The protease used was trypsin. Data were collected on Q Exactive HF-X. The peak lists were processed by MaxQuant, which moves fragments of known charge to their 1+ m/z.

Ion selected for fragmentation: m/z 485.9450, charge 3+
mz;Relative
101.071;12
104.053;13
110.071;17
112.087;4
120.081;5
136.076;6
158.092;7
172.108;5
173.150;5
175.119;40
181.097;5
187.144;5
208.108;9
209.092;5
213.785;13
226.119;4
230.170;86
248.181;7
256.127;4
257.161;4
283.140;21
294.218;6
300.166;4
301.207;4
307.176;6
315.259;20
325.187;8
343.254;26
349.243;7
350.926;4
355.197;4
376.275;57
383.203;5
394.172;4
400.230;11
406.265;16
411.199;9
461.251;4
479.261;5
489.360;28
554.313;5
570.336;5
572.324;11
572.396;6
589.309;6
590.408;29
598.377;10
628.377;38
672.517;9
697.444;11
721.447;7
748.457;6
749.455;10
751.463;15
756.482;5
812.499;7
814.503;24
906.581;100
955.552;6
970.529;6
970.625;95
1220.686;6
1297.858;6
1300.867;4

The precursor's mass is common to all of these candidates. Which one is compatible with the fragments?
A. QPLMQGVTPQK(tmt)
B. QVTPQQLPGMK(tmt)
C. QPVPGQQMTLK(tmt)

Choose C, QPVPGQQMTLK(tmt). For the b and y ions, the match counts are 2 for A, 1 for B and 7 for C.

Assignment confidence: 99%
Assignments: 101.071 = a1; 104.053 = imm M; 208.108 = b2-H2O; 209.092 = b2-NH3; 226.119 = b2; 230.170 = tag ion; 283.140 = internal PGQ; 307.176 = b3-H2O; 325.187 = b3; 376.275 = y1; 411.199 = internal PGQQ; 461.251 = b5-H2O; 479.261 = b5; 489.360 = y2; 572.396 = y3-H2O; 589.309 = b6-H2O; 590.408 = y3; 721.447 = y4